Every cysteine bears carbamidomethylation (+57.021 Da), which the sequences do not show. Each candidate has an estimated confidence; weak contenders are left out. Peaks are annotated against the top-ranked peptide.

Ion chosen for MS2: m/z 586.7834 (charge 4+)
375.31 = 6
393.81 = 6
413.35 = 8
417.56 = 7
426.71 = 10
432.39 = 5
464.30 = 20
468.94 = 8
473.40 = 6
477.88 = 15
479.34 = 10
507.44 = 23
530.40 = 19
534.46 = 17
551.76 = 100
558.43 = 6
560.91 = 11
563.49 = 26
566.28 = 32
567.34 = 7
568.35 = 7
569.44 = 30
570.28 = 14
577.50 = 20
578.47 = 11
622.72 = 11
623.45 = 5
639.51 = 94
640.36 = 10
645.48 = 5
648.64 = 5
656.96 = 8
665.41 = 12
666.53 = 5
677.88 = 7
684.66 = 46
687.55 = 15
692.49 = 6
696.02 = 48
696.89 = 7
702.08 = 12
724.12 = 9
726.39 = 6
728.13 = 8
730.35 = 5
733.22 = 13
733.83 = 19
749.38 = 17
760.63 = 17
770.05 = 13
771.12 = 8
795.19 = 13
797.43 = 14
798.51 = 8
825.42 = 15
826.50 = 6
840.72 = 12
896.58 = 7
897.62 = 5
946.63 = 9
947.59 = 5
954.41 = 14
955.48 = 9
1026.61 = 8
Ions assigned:
479.34: y(4)
566.28: y(5) +S
665.41: y(6) +V
825.42: y(7) +C
413.35: y(7) 2+
954.41: y(8) +E
477.88: y(8) 2+
534.46: y(9) 2+ +I
464.30: b(4)
577.50: b(5) +I
692.49: b(6) +D
639.51: b(11) 2+
696.02: b(12) 2+ +I
760.63: b(13) 2+ +E
840.72: b(14) 2+ +C
684.66: b(18) 3+
567.34: y(5) isotope
666.53: y(6) isotope
826.50: y(7) isotope
955.48: y(8) isotope
Match: RIGHIDPNCDVIECVSNAFK
Confidence: 0.99
Precursor mass error: -2.3 ppm; Share of listed intensity explained: 43%; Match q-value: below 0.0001; Observed mass: 2343.104 Da; Order taken from the database: R1-H4, P7-V11, N17-A18, F19-K20

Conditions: The sample analysed here came from Magallana gigas. Proteolysis: trypsin. MS2 resolution: low (0.5 m/z tolerance).